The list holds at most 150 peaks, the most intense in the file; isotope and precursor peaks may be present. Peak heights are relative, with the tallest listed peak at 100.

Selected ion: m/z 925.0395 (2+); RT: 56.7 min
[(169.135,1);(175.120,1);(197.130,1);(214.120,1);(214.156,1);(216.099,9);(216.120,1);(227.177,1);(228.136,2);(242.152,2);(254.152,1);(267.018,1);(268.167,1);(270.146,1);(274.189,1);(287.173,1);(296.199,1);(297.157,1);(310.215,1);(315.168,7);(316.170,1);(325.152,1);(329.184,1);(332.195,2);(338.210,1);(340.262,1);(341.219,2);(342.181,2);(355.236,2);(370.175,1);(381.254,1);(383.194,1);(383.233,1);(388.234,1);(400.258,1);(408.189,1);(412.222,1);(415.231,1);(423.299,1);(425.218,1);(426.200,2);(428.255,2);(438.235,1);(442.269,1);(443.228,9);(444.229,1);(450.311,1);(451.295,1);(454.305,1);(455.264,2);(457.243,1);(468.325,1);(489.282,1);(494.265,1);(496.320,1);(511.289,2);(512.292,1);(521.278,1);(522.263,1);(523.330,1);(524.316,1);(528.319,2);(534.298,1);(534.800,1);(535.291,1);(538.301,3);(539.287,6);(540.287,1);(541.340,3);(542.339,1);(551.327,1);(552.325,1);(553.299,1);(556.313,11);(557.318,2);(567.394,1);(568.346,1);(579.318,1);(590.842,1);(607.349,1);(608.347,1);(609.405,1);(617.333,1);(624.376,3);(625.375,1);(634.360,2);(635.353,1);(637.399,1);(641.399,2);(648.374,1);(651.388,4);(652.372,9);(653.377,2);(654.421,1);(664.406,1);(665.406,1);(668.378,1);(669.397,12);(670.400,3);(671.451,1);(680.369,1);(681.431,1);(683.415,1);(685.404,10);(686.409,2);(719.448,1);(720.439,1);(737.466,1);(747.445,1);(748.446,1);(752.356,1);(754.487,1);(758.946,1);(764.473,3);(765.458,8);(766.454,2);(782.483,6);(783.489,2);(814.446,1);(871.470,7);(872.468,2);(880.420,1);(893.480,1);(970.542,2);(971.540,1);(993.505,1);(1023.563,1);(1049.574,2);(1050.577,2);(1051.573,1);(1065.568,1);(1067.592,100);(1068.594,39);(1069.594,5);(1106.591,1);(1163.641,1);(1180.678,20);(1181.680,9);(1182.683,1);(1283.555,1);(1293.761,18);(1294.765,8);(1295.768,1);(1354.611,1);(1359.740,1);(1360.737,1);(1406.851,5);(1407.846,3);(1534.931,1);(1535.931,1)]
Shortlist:
- TNVQILLPVGEPVTNVR, 99%
Modifications: none; Molecular formula: C82H141N23O25; Theoretical neutral mass: 1848.0469 Da; Mass error: +9.5 ppm; Explained intensity: 87%; From protein: F-BAR domain only protein 1 (FCHO1, O14526); Protein's organism: Homo sapiens; Neutral mass: 1848.064 Da
Ion assignments: y1 (175.120), y2 (274.189), y3 (388.234), y4 (489.282), y6 (685.404), y7 (814.446), y8 (871.470), y9 (970.542), y10 (1067.592), y10^2+ (534.298), y11 (1180.678), y11^2+ (590.842), y12 (1293.761), y13 (1406.851), b2 (216.099), b3 (315.168), b4 (443.228), b5 (556.313), b6 (669.397), b7 (782.483), y6-NH3 (668.378), y10-H2O (1049.574), y11-NH3 (1163.641), y14-H2O^2+ (758.946), b3-H2O (297.157), b4-H2O (425.218), b4-NH3 (426.200), b5-H2O (538.301), b5-NH3 (539.287), b6-H2O (651.388), b6-NH3 (652.372), b7-H2O (764.473), b7-NH3 (765.458), a3 (287.173), a4 (415.231), a5 (528.319), a6 (641.399), a7 (754.487), int PV-CO (169.135), int PV (197.130), int NV (214.120), int QI-CO (214.156), int IL (227.177), int VQ (228.136), int QI (242.152), int PVG (254.152), int LPV (310.215), int ILL (340.262), int VQI (341.219), int NVQ (342.181), int QIL (355.236), int PVGE (383.194), int PVTN (412.222), int LLPV (423.299), int VQIL (454.305), int NVQI (455.264), int PVTNV (511.289), int PVGEPV (579.318), b3 M+1 (316.170), b4 M+1 (444.229), int PVTNV M+1 (512.292), y10^2+ M+1 (534.800), b5-NH3 M+1 (540.287), b5 M+1 (557.318), b6-NH3 M+1 (653.377), b6 M+1 (670.400), y6 M+1 (686.409), b7 M+1 (783.489), y8 M+1 (872.468), y9 M+1 (971.540), y10-H2O M+1 (1050.577), y10-H2O M+2 (1051.573), y10 M+1 (1068.594), y10 M+2 (1069.594), y11 M+1 (1181.680), y11 M+2 (1182.683), y12 M+1 (1294.765), y12 M+2 (1295.768), y13 M+1 (1407.846)

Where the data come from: The sample is from Homo sapiens. How were the ions fragmented? By HCD.